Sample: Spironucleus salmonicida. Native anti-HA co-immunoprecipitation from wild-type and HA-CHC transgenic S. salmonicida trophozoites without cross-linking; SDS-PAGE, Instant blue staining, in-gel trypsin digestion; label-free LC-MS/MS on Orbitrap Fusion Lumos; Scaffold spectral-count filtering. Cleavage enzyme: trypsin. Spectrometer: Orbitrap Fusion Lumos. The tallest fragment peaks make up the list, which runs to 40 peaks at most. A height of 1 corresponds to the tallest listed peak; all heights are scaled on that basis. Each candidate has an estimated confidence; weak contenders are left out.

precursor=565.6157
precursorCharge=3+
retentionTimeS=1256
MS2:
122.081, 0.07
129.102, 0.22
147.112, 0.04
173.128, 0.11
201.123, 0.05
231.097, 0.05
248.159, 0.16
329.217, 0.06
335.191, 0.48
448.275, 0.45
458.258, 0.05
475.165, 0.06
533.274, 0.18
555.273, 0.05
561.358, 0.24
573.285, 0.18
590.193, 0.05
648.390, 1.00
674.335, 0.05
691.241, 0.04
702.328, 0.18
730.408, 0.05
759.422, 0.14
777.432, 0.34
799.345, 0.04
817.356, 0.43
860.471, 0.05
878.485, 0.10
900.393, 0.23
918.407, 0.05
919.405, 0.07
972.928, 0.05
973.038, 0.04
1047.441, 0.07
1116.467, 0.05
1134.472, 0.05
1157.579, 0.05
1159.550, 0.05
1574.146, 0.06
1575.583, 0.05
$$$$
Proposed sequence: KVTEDEDTESLLSTK
Certainty: 0.99
Next best: nothing close
PTMs: none
Formula: C70H119N17O31
Share of listed intensity explained: 87%
Cleavages seen: 12 of 14
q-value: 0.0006
From protein: Dynein heavy chain (SS50377_18281, V6LE55)
Protein positions: 227-241
Protein's organism: Spironucleus salmonicida
Fragment matches: 147.112 -> y1 | 248.159 -> y2 | 335.191 -> y3 | 448.275 -> y4 | 561.358 -> y5 | 648.390 -> y6 | 777.432 -> y7 | 878.485 -> y8 | 329.217 -> b3 | 458.258 -> b4 | 573.285 -> b5 | 702.328 -> b6 | 817.356 -> b7 | 918.407 -> b8 | 1047.441 -> b9 | 1134.472 -> b10 | 129.102 -> y1-H2O | 759.422 -> y7-H2O | 860.471 -> y8-H2O | 555.273 -> b5-H2O | 799.345 -> b7-H2O | 900.393 -> b8-H2O | 1116.467 -> b10-H2O | 674.335 -> a6 | 173.128 -> VT-CO internal | 201.123 -> VT internal | 231.097 -> TE internal | 475.165 -> TEDE internal